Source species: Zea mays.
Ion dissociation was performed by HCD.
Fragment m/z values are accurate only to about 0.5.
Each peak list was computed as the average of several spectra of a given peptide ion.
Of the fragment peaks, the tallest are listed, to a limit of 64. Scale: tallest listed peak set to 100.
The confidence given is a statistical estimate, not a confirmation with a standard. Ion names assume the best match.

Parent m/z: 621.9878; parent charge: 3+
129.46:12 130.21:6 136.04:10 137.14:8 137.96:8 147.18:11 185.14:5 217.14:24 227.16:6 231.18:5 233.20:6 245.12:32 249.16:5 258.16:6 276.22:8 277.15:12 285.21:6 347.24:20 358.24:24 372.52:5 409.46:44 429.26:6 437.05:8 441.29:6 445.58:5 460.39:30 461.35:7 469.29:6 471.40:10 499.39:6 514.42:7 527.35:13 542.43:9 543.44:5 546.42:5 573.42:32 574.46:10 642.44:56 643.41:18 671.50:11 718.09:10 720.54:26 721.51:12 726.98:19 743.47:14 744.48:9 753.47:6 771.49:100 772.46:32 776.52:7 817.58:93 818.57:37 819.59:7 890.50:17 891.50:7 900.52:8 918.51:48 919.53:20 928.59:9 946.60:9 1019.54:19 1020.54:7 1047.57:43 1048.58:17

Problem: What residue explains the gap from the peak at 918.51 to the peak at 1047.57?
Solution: The gap equals 129.06 and corresponds to glutamate (E), which has a residue mass of 129.04.

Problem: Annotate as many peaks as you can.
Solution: y1 at 147.18 | y2 at 276.22 | y3 at 347.24 | y4 at 460.39 | y5 at 573.42 | y6 at 720.54 | y7 at 817.58 | y7^2+ at 409.46 | y8 at 946.60 | b3 at 285.21 | b5 at 527.35 | b6 at 642.44 | b7 at 771.49 | b8 at 918.51 | b9 at 1047.57 | y2-H2O at 258.16 | y8-H2O at 928.59 | b7-H2O at 753.47 | b8-H2O at 900.52 | a5 at 499.39 | a7 at 743.47 | y4 isotope at 461.35 | y5 isotope at 574.46 | b6 isotope at 643.41 | y6 isotope at 721.51 | b7 isotope at 772.46 | y7 isotope at 818.57 | b8 isotope at 919.53 | b9 isotope at 1048.58

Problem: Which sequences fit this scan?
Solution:
#1 GARLEDEFEPFILAEK, probability 0.99

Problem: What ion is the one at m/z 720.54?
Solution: m/z: 720.54 | Ion: y6 | Description: the last 6 residues (FILAEK), charge 1+